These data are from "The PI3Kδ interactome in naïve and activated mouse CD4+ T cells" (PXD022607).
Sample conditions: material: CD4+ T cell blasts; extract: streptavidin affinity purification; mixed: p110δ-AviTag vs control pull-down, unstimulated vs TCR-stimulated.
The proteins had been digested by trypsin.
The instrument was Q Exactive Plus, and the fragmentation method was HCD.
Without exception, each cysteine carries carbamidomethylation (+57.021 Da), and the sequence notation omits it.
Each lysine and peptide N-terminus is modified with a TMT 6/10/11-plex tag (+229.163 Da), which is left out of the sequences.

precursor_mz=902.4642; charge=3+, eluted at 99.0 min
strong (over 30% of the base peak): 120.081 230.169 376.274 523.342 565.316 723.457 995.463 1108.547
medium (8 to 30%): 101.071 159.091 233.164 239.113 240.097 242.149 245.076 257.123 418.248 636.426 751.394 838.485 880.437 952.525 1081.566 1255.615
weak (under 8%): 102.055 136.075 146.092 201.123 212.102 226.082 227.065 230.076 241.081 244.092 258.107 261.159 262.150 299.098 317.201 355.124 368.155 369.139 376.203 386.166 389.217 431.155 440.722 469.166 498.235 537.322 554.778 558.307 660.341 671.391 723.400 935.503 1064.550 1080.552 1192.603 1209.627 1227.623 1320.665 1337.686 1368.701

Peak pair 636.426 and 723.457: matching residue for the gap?
The gap equals 87.031 and corresponds to serine (S), which has a residue mass of 87.032.

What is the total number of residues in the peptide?
It contains 18 residues.

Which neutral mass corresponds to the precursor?
A neutral mass of 2704.371 Da follows from (m/z − 1.00728) × 3.

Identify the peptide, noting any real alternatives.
{"STFWEDIFIQQENDSIFK": "99%"}

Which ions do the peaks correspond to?
imm Q (101.071); imm E (102.055); imm F (120.081); imm W (159.091); int. SI (201.123); int. EN-H2O (226.082); int. ED-H2O (227.065); int. ND (230.076); whole tag (230.169); int. IF-CO (233.164); int. QE-H2O (240.097); int. IQ (242.149); int. EN (244.092); int. ED (245.076); int. QQ (257.123); int. QE (258.107); int. IF (261.159); b1 (317.201); int. QQE-H2O (368.155); y1 (376.274); int. QQE (386.166); int. FIQ (389.217); b2 (418.248); int. WED (431.155); y2 (523.342); a3 (537.322); b3 (565.316); y3 (636.426); y9-H2O++ (660.341); a4 (723.400); y4 (723.457); b4 (751.394); y5 (838.485); b5 (880.437); y6-NH3 (935.503); y6 (952.525); b6 (995.463); y7-NH3 (1064.550); a7 (1080.552); y7 (1081.566); b7 (1108.547); y8-NH3 (1192.603); y8 (1209.627); a8 (1227.623); b8 (1255.615); y9-NH3 (1320.665); y9 (1337.686); b9 (1368.701)

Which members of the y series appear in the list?
y1, y2, y3, y4, y5, y6, y7, y8 and y9.

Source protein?
Transcriptional regulator Kaiso (Zbtb33, Q8BN78), residues 636 to 653.

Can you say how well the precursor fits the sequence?
The calculated value is m/z 902.4670, and the resulting error is -3.1 ppm.

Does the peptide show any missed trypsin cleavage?
No missed sites.